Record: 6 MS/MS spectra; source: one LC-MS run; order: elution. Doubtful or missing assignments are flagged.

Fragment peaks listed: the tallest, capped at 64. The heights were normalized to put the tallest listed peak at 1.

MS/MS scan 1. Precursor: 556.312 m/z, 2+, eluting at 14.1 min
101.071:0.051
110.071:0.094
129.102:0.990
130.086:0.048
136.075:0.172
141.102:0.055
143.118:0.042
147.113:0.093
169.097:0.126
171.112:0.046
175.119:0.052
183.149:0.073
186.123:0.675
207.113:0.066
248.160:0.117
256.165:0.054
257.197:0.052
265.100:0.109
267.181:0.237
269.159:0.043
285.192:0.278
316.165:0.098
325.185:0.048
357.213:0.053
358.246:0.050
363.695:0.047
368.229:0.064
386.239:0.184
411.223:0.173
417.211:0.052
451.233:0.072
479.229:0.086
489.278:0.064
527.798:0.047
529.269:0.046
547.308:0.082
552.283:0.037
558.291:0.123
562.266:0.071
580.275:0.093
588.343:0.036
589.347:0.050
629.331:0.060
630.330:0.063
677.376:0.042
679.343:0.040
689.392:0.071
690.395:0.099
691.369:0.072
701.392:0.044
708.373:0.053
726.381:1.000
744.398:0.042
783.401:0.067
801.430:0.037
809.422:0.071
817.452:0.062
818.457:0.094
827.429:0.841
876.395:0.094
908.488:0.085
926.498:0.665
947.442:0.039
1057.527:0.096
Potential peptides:
  GKVTPAFYTK: 99%
Molecular formula: C53H82N12O14 | Calculated mass: 1110.6073 Da | Backbone bonds with an ion: 9 of 9 | Protein match: Peptidase M16 domain protein (Amuc_0576, B2UPD6) | Protein positions: 1101-1110
Interpreted peaks: {"129.10": "y1-H2O", "130.09": "y1-NH3", "136.08": "imm Y", "147.11": "y1", "169.10": "b2-NH3", "186.12": "b2", "248.16": "y2", "257.20": "a3", "267.18": "b3-H2O", "285.19": "b3", "316.17": "int PAF", "358.25": "a4", "363.70": "y6++", "368.23": "b4-H2O", "386.24": "b4", "411.22": "y3", "417.21": "int TPAF", "479.23": "int PAFY", "527.80": "y9++", "547.31": "p-H2O++", "558.29": "y4", "580.28": "int PAFYT", "629.33": "y5", "701.39": "b7", "708.37": "y6-H2O", "726.38": "y6", "809.42": "y7-H2O", "827.43": "y7", "908.49": "y8-H2O", "926.50": "y8"}

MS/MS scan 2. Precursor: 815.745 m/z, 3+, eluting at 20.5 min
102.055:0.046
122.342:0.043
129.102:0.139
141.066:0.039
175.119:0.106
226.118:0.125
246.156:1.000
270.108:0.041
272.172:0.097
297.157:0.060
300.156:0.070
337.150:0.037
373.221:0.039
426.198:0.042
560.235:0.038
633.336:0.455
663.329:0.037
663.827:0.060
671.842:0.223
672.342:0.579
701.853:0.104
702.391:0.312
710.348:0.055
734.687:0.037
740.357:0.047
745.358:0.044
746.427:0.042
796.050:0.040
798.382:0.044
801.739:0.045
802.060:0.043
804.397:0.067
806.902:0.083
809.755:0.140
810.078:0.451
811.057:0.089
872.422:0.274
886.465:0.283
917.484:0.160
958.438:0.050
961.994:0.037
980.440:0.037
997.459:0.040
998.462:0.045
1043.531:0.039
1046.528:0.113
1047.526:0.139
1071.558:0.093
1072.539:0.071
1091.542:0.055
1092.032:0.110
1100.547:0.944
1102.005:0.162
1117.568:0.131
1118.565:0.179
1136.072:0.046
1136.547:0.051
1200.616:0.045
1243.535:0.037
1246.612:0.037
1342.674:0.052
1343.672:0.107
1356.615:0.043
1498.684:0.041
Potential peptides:
  LIFRGDHNQHRESFAIYDAR: 60%
Interpreted peaks: {"102.06": "imm E", "175.12": "y1", "246.16": "y2", "702.39": "b6", "740.36": "y18+++", "809.76": "p-H2O+++", "810.08": "p-NH3+++", "872.42": "y14++", "958.44": "y16++", "1091.54": "b18-H2O++", "1092.03": "b18-NH3++", "1100.55": "b18++", "1136.07": "b19++", "1200.62": "b10-H2O"}
Likely co-fragmented peptide: GTEPQAEGNIPYTPR, charge 2, m/z 815.40; its peaks: y2 272.17, y3 373.22, y5 633.34, y8 917.48, b10 997.46, y9 1046.53, y10 1117.57, y12 1342.67

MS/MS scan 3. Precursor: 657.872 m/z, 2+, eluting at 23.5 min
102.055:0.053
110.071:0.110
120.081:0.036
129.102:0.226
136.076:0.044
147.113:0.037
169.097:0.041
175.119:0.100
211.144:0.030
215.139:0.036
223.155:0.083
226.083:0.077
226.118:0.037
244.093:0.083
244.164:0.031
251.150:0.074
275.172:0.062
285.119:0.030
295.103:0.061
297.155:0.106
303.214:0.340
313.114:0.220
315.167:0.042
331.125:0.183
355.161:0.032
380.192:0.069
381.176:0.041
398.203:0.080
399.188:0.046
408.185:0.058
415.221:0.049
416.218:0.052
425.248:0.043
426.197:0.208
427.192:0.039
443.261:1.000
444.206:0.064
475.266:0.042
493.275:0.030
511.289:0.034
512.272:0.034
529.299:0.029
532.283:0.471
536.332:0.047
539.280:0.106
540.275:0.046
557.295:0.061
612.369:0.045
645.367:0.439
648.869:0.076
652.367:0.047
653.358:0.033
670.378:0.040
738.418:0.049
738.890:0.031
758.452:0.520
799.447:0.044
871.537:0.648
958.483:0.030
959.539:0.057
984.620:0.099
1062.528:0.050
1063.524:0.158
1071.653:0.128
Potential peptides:
  ENSILLIGGDKR: 85%
  ENSIILIGGDKR: 15%
Molecular formula: C56H99N17O19 | Calculated mass: 1313.7303 Da | Backbone bonds with an ion: 9 of 11 | Protein match: Major facilitator superfamily MFS_1 (Amuc_1424, B2UKX3) | Protein positions: 293-304
Interpreted peaks (first sequence): {"102.06": "a1", "175.12": "y1", "226.08": "b2-H2O", "244.09": "b2", "297.16": "int NSI-H2O", "303.21": "y2", "313.11": "b3-H2O", "315.17": "int NSI", "331.13": "b3", "426.20": "b4-H2O", "444.21": "b4", "475.27": "y4", "529.30": "a5", "532.28": "y5", "536.33": "y10++", "539.28": "b5-H2O", "557.30": "b5", "645.37": "y6", "648.87": "p-H2O++", "652.37": "b6-H2O", "670.38": "b6", "758.45": "y7", "871.54": "y8", "984.62": "y9", "1071.65": "y10"}

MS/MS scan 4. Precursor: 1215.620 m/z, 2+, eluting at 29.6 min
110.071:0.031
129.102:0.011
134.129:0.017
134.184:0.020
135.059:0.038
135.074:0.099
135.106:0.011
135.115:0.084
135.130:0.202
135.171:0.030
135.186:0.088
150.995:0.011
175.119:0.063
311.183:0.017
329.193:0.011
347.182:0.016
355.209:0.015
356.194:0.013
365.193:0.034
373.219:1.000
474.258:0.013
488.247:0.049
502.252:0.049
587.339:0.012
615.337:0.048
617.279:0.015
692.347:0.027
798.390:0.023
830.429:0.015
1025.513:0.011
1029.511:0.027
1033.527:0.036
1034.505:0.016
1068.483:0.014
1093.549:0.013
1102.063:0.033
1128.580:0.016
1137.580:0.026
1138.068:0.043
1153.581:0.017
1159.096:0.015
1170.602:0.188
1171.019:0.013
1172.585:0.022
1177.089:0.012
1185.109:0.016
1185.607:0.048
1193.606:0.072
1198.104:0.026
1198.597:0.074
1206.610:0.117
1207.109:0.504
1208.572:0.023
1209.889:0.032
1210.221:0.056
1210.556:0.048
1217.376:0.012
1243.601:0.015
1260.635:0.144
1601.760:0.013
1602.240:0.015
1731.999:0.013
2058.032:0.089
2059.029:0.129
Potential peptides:
  NLHHISQTLTDLFHREDPTR: 99%
Molecular formula: C105H164N34O33 | Calculated mass: 2429.2200 Da | Backbone bonds with an ion: 9 of 19 | Protein match: Glycoside hydrolase family 2 sugar binding (Amuc_0290, B2UMS6) | Protein positions: 581-600
Interpreted peaks: {"110.07": "imm H", "175.12": "y1", "347.18": "b3-H2O", "355.21": "y3-H2O", "356.19": "y3-NH3", "365.19": "b3", "373.22": "y3", "474.26": "a4", "488.25": "y4", "502.25": "b4", "587.34": "a5", "615.34": "b5", "830.43": "b7", "1029.51": "b17++", "1033.53": "y17++", "1093.55": "y18-NH3++", "1102.06": "y18++", "1153.58": "y9-NH3", "1170.60": "y9", "1206.61": "p-H2O++", "1207.11": "p-NH3++", "1243.60": "b11-NH3", "1260.64": "b11", "2058.03": "b17", "2059.03": "b17 isotope"}

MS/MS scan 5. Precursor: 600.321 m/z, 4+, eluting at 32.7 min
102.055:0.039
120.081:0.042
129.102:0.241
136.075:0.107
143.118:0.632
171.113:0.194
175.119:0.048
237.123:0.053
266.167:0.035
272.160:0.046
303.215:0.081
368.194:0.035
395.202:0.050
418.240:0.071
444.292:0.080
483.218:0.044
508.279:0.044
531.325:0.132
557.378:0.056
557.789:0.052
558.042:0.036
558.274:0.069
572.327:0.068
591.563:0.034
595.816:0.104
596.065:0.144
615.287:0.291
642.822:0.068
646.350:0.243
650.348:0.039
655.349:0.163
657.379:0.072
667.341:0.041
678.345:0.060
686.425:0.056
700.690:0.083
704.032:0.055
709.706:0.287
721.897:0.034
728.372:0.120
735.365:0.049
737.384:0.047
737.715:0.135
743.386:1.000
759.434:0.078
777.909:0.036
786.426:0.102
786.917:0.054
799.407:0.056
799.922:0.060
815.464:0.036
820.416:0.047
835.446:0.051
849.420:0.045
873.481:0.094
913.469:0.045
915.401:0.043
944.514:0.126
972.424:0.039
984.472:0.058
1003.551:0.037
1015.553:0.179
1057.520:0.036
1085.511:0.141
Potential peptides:
  GLTYSRFMEGLKAANIDLDRK: 99%
Molecular formula: C105H172N30O32S | Calculated mass: 2397.2475 Da | Backbone bonds with an ion: 14 of 20 | Protein match: Large ribosomal subunit protein bL20 (rplT, B2ULJ1) | Protein positions: 73-93
Interpreted peaks: {"102.06": "imm E", "120.08": "imm F", "129.10": "y1-H2O", "136.08": "imm Y", "143.12": "a2", "171.11": "b2", "266.17": "y4++", "272.16": "b3", "303.22": "y2", "418.24": "y3", "508.28": "y9++", "531.33": "y4", "557.79": "y19++++", "558.04": "y19++++ isotope", "572.33": "y10++", "595.82": "p-H2O++++", "596.07": "p-NH3++++", "646.35": "y5", "655.35": "y17+++", "657.38": "y12++", "709.71": "y18+++", "721.90": "y13++", "743.39": "y19+++", "759.43": "y6", "820.42": "b15++", "873.48": "y7", "944.51": "y8", "1015.55": "y9", "1085.51": "b9"}

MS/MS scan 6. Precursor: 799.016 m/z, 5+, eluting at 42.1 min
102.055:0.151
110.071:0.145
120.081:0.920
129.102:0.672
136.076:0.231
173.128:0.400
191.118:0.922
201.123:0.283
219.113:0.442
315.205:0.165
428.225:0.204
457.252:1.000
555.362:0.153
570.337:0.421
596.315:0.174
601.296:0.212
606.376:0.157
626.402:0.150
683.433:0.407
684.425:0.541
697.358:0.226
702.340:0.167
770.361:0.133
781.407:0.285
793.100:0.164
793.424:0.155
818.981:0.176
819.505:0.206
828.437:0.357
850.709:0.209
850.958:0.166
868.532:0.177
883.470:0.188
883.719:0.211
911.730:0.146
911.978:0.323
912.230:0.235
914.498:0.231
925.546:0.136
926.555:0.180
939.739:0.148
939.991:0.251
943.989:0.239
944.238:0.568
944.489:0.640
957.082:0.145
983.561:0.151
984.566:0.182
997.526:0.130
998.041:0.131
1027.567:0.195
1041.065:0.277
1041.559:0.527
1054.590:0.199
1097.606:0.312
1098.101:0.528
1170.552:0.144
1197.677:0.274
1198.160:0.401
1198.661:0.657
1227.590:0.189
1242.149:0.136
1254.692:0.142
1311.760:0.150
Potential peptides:
  AFENMLNNAKVYLPSGKDAEGNMSVLGILNLDKEPAK: 60%
Interpreted peaks: {"102.06": "imm E", "120.08": "imm F", "129.10": "y1-H2O", "136.08": "imm Y", "191.12": "a2", "201.12": "y2-NH3", "219.11": "b2", "315.21": "y3", "428.23": "int NNAK", "828.44": "y24+++", "914.50": "y8", "1027.57": "y9", "1197.68": "y11", "1242.15": "y24++"}

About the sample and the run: Organism of origin: Akkermansia muciniphila ATCC BAA-835. Recorded for this sample: strain: MucT (ATCC BAA-835); material: cells; medium: basal medium; treatment: vehicle control; time: 21 h. Protease used: trypsin. MS2 spectra: HCD, acquired on Orbitrap Exploris 480.